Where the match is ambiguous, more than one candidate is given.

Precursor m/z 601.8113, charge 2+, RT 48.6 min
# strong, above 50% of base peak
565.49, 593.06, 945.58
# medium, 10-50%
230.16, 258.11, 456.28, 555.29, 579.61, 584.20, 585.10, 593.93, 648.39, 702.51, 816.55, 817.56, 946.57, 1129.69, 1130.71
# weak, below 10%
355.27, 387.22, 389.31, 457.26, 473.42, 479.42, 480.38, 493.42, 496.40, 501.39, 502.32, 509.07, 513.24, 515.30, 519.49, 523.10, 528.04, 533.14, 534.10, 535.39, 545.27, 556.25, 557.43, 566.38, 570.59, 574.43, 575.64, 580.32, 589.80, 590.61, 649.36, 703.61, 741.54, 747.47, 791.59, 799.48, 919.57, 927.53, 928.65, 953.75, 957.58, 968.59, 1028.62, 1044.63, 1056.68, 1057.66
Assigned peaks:
355.27  y3 +HAK
456.28  y4 +T
555.29  y5 +V
702.51  y6 +F
816.55  y7 +N
945.58  y8 +E
1044.63  y9 +V
258.11  b2 +[Carbamidomethyl]-TV
387.22  b3 +E
501.39  b4 +N
648.39  b5 +F
747.47  b6 +V
1056.68  b9 +THA
799.48  y7-NH3
927.53  y8-H2O
968.59  b8-NH3
230.16  a2
957.58  a8
1028.62  a9
593.06  precursor-H2O++
457.26  y4 13C
502.32  b4 13C
556.25  y5 13C
649.36  b5 13C
703.61  y6 13C
817.56  y7 13C
946.57  y8 13C
1057.66  b9 13C
ID: [Carbamidomethyl]-TVENFVTHAK (fair)
Measured neutral mass: 1201.608 Da

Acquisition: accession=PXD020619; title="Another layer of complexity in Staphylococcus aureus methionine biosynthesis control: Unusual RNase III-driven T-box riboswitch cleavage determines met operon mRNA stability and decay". Species sampled: Staphylococcus aureus subsp. aureus str. Newman. Protease used: trypsin. Fragmentation: CID. Fragment tolerance: 0.5 m/z.